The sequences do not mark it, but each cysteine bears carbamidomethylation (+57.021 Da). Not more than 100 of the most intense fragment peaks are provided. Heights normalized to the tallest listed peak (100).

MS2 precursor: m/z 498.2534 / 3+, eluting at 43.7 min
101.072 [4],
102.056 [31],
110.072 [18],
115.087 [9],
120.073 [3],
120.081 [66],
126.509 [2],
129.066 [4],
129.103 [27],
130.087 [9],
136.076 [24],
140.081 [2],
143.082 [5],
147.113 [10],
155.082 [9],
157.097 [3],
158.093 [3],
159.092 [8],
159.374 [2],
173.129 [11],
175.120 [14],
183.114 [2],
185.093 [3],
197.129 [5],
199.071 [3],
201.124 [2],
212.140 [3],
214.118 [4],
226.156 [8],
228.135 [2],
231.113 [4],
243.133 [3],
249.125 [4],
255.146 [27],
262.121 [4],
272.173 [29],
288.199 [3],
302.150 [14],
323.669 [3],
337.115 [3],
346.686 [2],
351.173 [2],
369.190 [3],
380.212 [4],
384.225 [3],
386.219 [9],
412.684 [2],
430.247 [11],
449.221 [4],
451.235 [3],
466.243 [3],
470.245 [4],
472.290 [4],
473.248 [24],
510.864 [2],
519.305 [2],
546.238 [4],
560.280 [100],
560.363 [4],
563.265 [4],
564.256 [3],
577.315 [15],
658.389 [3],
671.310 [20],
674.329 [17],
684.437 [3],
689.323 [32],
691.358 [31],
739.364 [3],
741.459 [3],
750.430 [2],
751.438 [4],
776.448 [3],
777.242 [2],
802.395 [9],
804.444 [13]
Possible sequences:
- KPGFFNLESSNPR	highly likely
PTMs: none; Bond coverage: 10 of 12; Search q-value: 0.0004; Neutral mass: 1491.738 Da; Residues whose order the peaks leave open: K1-P2, G3-F4
Fragment ions: 175.120 [y1] | 272.173 [y2] | 386.219 [y3] | 473.248 [y4] | 560.280 [y5] | 689.323 [y6] | 226.156 [b2] | 430.247 [b4] | 577.315 [b5] | 691.358 [b6] | 804.444 [b7] | 158.093 [y1-NH3] | 255.146 [y2-NH3] | 369.190 [y3-NH3] | 671.310 [y6-H2O] | 674.329 [b6-NH3] | 776.448 [a7] | 155.082 [PG internal] | 228.135 [NL internal] | 243.133 [LE internal] | 262.121 [FN internal] | 302.150 [PGF internal] | 449.221 [PGFF internal] | 563.265 [PGFFN internal] | 102.056 [immonium E] | 120.081 [immonium F]

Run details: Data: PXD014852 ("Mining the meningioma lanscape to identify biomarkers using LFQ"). Sample: Homo sapiens. The enzyme used for digestion was trypsin. Acquisition details: instrument Q Exactive, fragmentation HCD.